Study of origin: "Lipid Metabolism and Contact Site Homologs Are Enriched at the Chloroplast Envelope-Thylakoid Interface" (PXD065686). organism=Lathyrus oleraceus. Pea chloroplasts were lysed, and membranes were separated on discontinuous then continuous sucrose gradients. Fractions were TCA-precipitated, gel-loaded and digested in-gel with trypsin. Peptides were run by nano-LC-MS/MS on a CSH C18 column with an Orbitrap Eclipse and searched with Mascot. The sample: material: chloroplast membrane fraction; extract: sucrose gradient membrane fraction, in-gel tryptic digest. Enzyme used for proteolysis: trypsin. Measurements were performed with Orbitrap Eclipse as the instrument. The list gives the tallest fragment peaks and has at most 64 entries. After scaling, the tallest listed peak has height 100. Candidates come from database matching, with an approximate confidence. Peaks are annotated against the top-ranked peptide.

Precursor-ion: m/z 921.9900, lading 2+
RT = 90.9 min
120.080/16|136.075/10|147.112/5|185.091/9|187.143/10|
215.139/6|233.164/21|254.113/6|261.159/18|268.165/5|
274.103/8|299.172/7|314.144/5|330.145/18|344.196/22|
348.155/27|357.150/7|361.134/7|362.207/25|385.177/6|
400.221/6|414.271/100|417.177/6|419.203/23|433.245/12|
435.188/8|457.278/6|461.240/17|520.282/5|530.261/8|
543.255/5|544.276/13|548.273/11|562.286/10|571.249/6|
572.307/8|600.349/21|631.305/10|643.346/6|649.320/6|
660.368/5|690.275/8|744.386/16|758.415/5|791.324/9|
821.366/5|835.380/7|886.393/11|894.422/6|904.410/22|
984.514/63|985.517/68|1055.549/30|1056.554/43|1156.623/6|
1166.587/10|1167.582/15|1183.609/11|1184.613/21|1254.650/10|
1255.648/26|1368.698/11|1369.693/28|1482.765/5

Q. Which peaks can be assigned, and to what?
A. {"y1": 147.112, "y4": 414.271, "y5": 600.349, "y7": 758.415, "y9": 984.514, "y10": 1055.549, "y11": 1183.609, "y12": 1254.650, "y13": 1368.698, "b2": 261.159, "b3": 362.207, "b6": 660.368, "y11-17": 1166.587, "b3-18": 344.196, "b4-18": 457.278, "b5-17": 572.307, "b6-17": 643.346, "a2": 233.164, "int. TL-28": 187.143, "int. TL": 215.139, "int. PGL": 268.165, "int. LNA": 299.172, "int. NAQ": 314.144, "int. TLNA": 400.221, "int. PESAW": 571.249, "imm(F)": 120.080, "y9 13C": 985.517}

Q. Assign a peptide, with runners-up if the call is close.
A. LFTLNAQAPESAWPGLK
Probability: 99%
Also possible: nothing close

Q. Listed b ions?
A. b2, b3 and b6.